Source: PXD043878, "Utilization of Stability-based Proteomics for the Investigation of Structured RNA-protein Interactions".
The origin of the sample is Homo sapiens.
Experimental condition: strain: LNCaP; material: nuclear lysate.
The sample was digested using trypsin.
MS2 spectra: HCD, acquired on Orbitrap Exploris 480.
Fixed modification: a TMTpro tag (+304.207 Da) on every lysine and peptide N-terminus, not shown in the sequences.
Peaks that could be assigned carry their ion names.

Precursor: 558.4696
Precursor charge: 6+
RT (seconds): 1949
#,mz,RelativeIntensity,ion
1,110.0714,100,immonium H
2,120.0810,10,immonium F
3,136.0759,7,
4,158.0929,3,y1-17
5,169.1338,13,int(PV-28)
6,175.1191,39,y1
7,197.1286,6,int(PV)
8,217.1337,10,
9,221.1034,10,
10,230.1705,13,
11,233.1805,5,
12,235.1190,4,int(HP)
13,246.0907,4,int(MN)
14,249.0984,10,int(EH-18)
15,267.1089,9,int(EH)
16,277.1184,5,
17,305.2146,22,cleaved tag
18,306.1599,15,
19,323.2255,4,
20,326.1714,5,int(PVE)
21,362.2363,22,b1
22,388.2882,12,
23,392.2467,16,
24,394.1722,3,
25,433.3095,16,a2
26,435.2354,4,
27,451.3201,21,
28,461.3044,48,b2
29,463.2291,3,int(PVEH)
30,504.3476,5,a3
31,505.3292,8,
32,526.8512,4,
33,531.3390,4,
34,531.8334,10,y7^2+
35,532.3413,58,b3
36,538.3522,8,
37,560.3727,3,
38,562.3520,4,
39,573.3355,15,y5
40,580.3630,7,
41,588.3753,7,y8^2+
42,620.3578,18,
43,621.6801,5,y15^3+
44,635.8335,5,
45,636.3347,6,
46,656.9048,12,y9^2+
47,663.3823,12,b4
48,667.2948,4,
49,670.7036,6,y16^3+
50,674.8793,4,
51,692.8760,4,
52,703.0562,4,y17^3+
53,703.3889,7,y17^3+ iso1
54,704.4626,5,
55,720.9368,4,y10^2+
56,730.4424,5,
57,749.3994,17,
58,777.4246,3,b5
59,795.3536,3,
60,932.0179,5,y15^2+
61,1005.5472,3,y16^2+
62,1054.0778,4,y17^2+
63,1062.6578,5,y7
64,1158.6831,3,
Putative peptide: GVAMNPVEHPFGGGNHQHIGKPSTIR 99%
Monoisotopic mass: 3344.7810 Da
Matched intensity: 67%
Species: Homo sapiens
Precursor neutral mass: 3344.774 Da